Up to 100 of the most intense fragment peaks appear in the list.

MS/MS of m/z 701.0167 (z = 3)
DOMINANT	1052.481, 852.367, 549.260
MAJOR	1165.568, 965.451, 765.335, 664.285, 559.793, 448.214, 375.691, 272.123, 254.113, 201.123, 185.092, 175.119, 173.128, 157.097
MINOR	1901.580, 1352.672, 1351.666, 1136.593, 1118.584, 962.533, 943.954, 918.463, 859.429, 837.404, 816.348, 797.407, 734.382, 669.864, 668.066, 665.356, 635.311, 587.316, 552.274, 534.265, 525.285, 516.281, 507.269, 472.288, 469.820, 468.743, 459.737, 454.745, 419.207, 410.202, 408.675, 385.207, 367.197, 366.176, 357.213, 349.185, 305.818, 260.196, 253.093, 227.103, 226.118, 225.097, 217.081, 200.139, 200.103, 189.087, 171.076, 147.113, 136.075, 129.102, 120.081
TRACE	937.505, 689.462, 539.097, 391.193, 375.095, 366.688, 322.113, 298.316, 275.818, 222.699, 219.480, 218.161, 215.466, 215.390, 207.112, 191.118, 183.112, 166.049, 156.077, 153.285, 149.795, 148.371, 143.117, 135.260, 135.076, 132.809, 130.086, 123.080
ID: SPSILDHSVISISTDTGSER
Certainty: near certain, 99%
Competing matches: nothing close
Explained intensity: 73% | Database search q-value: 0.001 | Protein match: Dolichyl-diphosphooligosaccharide--protein glycosyltransferase subunit 3 (OST3, P48439) | Species: Saccharomyces cerevisiae | Precursor neutral mass: 2100.028 Da | Cleavage: one end was not made by the enzyme | Stretches of unproven order: S1-P2, L5-H7, S18-E19
What each peak is: [(157.097, "a2"), (171.076, "int(ST-H2O)"), (173.128, "int(SI-CO)"), (175.119, "y1"), (183.112, "int(SI-H2O)"), (185.092, "b2"), (189.087, "int(ST)"), (201.123, "int(SI)"), (217.081, "int(TD)"), (225.097, "int(HS)"), (253.093, "int(DH)"), (254.113, "b3-H2O"), (272.123, "b3"), (357.213, "a4"), (366.176, "int(LDH)"), (366.688, "b7-H2O++"), (367.197, "b4-H2O"), (375.691, "b7++"), (385.207, "b4"), (391.193, "y3"), (410.202, "b8-H2O++"), (419.207, "b8++"), (448.214, "y4"), (459.737, "b9-H2O++"), (468.743, "b9++"), (516.281, "b10-H2O++"), (525.285, "b10++"), (549.260, "y5"), (559.793, "b11-H2O++"), (664.285, "y6"), (765.335, "y7"), (837.404, "b8"), (852.367, "y8"), (918.463, "b9-H2O"), (965.451, "y9"), (1052.481, "y10"), (1118.584, "b11-H2O"), (1136.593, "b11"), (1165.568, "y11"), (1351.666, "y13"), (1352.672, "y13 isotope")]

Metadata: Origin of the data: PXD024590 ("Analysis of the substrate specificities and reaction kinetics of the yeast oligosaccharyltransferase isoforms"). Species of origin: Saccharomyces cerevisiae. Conditions of this sample: strain: BY4742 derivative; material: purified oligosaccharyltransferase complex; genotype: OST3 complex only (ost6 deletion, OST3 overexpression, OST4-1D4 tag); extract: tryptic peptides, EndoH deglycosylated. Protein digestion was performed with trypsin. How were the spectra acquired? On Q Exactive, using HCD.